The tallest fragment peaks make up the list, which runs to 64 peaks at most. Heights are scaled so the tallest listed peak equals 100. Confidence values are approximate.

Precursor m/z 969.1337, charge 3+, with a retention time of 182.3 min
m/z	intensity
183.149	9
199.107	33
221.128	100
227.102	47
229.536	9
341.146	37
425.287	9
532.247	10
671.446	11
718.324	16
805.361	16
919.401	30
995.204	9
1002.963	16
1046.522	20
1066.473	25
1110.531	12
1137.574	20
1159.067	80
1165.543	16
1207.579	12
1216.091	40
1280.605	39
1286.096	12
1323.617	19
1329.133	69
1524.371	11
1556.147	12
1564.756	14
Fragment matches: 532.247 [y4], 718.324 [y5], 805.361 [y6], 919.401 [y7], 1066.473 [y8], 1165.543 [y9], 1323.617 [y11], 1564.756 [y14], 1110.531 [y19++], 1159.067 [y20++], 1216.091 [y21++], 1280.605 [y22++], 1329.133 [y23++], 1207.579 [y21-NH3++], 221.128 [a2], 199.107 [internal PE-CO], 227.102 [internal PE], 341.146 [internal PEN]
Match: TFPENPEEQLRGAISAVFNSWNNER - very high, 99%
Chemical formula: C127H189N37O42
Monoisotopic mass: 2904.3791 Da
Error: +0.1 ppm
Bonds covered: 13 of 24
Protein's organism: Chlorobaculum tepidum

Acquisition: Species: Chlorobaculum tepidum TLS. Conditions of this sample: material: whole cell lysate; time: 40 hours post incubation. Protease: trypsin. The technique used to fragment the peptides was HCD.